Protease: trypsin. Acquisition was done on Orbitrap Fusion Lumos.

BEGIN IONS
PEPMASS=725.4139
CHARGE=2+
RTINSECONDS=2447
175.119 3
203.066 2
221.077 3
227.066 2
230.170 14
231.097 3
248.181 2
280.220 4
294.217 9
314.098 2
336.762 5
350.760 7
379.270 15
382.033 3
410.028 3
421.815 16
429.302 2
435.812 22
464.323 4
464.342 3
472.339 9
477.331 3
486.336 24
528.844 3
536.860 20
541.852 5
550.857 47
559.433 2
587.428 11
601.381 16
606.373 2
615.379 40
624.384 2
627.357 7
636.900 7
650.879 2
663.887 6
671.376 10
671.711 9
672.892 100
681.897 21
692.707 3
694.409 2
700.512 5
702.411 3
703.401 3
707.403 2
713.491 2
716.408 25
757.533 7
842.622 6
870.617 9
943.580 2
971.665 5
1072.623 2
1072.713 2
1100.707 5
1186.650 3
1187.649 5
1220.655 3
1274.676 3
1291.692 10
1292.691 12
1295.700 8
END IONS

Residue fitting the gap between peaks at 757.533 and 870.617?
Gap 113.084: leucine or isoleucine (L/I), residue mass 113.084.

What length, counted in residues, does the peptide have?
A total of 9 residues.

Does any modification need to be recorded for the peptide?
Yes. To report: a TMT 6/10/11-plex tag on the N-terminus and a TMT 6/10/11-plex tag on K1.

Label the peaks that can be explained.
672.89 b8++
550.86 b6++
615.38 b7++
716.41 precursor-H2O++
486.34 b5++
435.81 b4++
230.17 intact tag
587.43 b1
870.62 b4
757.53 b3
663.89 b8-H2O++
842.62 a4
971.67 b5
541.85 b6-H2O++
1100.71 b6
700.51 b2
231.10 int(TE)
477.33 b5-H2O++
221.08 y2
559.43 a1
1072.71 a6
203.07 y2-H2O
606.37 b7-H2O++

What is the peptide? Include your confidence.
(+229.16)-K(+229.16)LGLTEEDS [99%]